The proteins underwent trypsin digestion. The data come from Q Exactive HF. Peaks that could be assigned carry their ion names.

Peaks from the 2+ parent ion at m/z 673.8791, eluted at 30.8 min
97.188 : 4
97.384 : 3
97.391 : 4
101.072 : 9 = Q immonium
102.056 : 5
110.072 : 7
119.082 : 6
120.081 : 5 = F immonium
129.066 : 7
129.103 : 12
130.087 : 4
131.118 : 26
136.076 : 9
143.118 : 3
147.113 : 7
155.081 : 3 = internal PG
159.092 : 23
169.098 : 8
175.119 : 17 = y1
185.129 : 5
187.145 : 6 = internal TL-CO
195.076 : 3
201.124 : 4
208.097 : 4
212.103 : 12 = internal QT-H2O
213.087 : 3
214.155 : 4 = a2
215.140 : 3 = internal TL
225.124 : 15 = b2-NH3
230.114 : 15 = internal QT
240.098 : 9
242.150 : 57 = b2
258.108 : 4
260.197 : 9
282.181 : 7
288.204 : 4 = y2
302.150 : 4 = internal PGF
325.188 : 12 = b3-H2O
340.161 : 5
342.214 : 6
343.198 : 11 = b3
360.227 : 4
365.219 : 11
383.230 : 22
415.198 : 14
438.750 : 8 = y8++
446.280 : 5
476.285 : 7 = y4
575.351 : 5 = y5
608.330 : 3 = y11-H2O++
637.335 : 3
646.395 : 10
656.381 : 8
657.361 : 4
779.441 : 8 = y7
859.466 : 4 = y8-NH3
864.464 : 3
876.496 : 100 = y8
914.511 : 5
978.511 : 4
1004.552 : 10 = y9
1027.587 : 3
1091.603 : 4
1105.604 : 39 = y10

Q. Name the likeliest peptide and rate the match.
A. IQTQPGFVSTLR
Certainty: 0.99

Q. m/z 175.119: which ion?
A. m/z 175.119 is labelled y1, which refers to the last residue (R), charge 1+.

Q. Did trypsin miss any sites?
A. There are none.